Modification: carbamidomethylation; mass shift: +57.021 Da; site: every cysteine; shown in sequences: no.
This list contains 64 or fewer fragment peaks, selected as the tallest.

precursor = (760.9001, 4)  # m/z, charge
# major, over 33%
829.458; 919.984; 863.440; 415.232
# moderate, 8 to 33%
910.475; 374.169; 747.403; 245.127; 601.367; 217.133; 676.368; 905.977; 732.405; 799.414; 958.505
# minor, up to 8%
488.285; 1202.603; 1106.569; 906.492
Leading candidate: GAHNQSNALAALALGHAAGLPFEPMLEALR
Chance of being right: 90%
Modifications: none
Chemical formula: C134H214N40O39S
Mass error: +0.0 ppm
Taxon: Pseudomonas putida
Measured neutral mass: 3039.571 Da
Ions assigned: 217.133 = internal PF-CO; 245.127 = internal PF; 374.169 = internal PFE; 415.232 = y7(2+); 488.285 = y4; 601.367 = y5; 732.405 = y6; 799.414 = b17(2+); 829.458 = y7; 863.440 = b19(2+); 919.984 = b20(2+); 958.505 = y8; 1106.569 = b23(2+)

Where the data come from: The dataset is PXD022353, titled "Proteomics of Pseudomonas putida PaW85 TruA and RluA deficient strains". The sample originates from Pseudomonas putida KT2440. Sample conditions: strain: PaW85 (KT2440 isogenic); material: whole cells; genotype: wild type; medium: M9 glucose + casamino acids; time: mid-log phase. Peptides were produced with trypsin as the protease. The mass spectrometer used for acquisition was LTQ Orbitrap XL.